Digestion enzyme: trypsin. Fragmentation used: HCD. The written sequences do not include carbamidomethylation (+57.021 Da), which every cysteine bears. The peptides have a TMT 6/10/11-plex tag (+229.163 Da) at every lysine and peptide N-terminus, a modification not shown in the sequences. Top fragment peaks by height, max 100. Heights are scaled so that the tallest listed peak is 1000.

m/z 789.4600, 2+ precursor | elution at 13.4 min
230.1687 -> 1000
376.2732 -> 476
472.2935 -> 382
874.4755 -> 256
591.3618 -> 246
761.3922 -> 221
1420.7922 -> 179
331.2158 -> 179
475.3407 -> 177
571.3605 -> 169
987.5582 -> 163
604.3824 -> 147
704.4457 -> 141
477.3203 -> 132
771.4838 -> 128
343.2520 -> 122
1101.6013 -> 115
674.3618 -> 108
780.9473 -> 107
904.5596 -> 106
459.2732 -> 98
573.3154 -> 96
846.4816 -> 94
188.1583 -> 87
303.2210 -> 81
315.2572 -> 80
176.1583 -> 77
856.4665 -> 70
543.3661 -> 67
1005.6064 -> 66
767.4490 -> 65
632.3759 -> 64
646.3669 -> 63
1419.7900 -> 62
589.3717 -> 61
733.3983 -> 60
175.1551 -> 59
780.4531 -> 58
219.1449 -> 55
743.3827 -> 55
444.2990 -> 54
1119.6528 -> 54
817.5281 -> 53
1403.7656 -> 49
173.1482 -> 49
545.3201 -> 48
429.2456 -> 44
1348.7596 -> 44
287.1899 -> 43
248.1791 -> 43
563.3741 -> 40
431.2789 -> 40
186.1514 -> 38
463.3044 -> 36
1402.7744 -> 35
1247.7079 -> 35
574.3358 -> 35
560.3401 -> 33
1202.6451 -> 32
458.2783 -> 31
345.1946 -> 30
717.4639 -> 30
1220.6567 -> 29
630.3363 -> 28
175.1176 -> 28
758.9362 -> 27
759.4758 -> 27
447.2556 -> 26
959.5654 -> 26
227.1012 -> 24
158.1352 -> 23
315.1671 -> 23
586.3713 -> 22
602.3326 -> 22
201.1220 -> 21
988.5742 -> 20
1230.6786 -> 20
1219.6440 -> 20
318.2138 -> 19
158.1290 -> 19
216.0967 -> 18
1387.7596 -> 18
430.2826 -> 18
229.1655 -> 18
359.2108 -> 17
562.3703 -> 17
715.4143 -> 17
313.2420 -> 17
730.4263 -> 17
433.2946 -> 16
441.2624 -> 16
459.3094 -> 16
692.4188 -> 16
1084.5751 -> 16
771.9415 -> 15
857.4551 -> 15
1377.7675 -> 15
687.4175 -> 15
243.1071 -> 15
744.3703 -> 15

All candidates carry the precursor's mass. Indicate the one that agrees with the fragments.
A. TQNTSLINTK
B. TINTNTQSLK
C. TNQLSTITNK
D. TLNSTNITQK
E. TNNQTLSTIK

A; TQNTSLINTK. Count the b and y ions that match: 18 for A, 7 for B, 10 for C, 5 for D and 4 for E.

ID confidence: very high
Peak identities:
201.1220,int(SL)
216.0967,int(NT)
230.1687,cleaved tag
243.1071,int(QN)
303.2210,a1
331.2158,b1
376.2732,y1
431.2789,a2
441.2624,b2-H2O
459.2732,b2
459.3094,y2-H2O
477.3203,y2
545.3201,a3
573.3154,b3
574.3358,y3-NH3
591.3618,y3
646.3669,a4
674.3618,b4
687.4175,y4-NH3
704.4457,y4
733.3983,a5
743.3827,b5-H2O
744.3703,b5-NH3
761.3922,b5
780.4531,precursor-H2O 2+
780.9473,precursor-NH3 2+
817.5281,y5
846.4816,a6
856.4665,b6-H2O
857.4551,b6-NH3
874.4755,b6
904.5596,y6
959.5654,a7
987.5582,b7
988.5742,y7-NH3
1005.6064,y7
1084.5751,b8-NH3
1101.6013,b8
1119.6528,y8
1202.6451,b9
1230.6786,y9-NH3
1247.7079,y9